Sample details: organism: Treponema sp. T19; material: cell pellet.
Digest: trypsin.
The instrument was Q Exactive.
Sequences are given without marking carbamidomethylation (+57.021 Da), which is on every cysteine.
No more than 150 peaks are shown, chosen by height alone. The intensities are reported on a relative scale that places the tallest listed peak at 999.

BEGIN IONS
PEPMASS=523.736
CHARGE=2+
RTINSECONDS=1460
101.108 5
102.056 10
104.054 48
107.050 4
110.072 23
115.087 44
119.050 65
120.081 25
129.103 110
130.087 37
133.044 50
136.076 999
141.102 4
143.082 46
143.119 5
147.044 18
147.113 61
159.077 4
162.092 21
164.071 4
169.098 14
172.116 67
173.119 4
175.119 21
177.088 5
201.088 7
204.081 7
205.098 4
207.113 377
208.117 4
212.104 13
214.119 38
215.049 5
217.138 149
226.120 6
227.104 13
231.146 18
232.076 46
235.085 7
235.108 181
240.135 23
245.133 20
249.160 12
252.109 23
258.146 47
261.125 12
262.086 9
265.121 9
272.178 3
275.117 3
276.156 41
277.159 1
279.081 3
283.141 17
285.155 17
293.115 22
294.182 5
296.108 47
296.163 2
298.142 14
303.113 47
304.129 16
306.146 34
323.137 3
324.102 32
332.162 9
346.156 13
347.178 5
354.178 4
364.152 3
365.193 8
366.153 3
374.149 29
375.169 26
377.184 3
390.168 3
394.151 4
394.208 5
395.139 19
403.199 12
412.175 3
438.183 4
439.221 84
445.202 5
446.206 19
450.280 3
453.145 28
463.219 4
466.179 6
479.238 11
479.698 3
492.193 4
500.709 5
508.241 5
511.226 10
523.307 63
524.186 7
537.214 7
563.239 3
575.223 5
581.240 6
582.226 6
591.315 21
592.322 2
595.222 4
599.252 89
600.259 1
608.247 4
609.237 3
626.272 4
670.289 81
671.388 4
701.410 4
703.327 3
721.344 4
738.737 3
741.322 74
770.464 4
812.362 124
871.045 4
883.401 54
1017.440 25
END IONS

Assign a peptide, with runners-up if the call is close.
1) YAAAACYEK (confidence 99%)

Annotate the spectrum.
y1 (147.113); y2 (276.156); y3 (439.221); y4 (599.252); y5 (670.289); y6 (741.322); y7 (812.362); y8 (883.401); b2 (235.108); b3 (306.146); b4 (377.184); b6 (608.247); y1-H2O (129.103); y1-NH3 (130.087); y2-H2O (258.146); y4-H2O (581.240); y4-NH3 (582.226); a2 (207.113); internal AA-CO (115.087); internal AA (143.082); internal AC-CO (204.081); internal AAA (214.119); internal AC (232.076); internal YE-CO (265.121); internal AAAA (285.155); internal YE (293.115); internal CY-CO (296.108); internal AAC (303.113); internal CY (324.102); internal AAAC (374.149); internal ACY (395.139); internal CYE (453.145); internal AACY (466.179); internal ACYE (524.186); imm(K) (101.108); imm(E) (102.056); imm(C(cam)) (133.044); imm(Y) (136.076); a2 iso1 (208.117); y2 iso1 (277.159); y4 iso1 (600.259)

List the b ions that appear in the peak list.
b2, b3, b4 and b6.

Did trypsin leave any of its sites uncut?
Zero.

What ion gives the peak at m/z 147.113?
The annotation at m/z 147.113 is y1, which stands for the last residue (K), charge 1+.

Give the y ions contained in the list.
y1, y2, y3, y4, y5, y6, y7 and y8.